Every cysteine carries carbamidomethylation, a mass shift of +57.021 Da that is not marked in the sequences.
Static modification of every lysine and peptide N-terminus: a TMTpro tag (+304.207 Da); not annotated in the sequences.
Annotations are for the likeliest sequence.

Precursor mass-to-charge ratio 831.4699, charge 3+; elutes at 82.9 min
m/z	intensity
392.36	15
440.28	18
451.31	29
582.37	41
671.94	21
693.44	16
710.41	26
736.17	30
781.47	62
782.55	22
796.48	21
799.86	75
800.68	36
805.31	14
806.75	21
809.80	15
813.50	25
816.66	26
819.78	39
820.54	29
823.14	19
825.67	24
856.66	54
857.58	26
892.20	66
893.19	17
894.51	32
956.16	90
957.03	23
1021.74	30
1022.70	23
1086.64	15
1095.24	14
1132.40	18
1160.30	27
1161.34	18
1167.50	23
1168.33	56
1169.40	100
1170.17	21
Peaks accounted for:
y1: 451.31
y2: 582.37
y3: 710.41
y4: 781.47
y5: 894.51
b6: 1086.64
b8 2+: 671.94
b9 2+: 736.17
b10 2+: 799.86
b11 2+: 856.66
b12 2+: 892.20
b13 2+: 956.16
b14 2+: 1021.74
y3-NH3: 693.44
b4-NH3: 813.50
prec-H2O 3+: 825.67
y4 M+1: 782.55
Proposed sequence: RLQQQQQQQQLAQMK
Est. probability: 99%
Other possibilities: -
Elemental formula: C93[13C]14H184N30[15N]4O31S; Calculated mass: 2491.3939 Da; Backbone bonds with an ion: 8 of 14; Neutral mass: 2491.388 Da; Order taken from the database: R1-Q6

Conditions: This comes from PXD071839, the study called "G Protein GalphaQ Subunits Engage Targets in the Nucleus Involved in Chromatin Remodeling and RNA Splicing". Material from Homo sapiens was analysed. Digest: trypsin. Instrument: Orbitrap Fusion (fragmentation by CID). Fragments were measured at unit resolution, so match them within 0.5 m/z.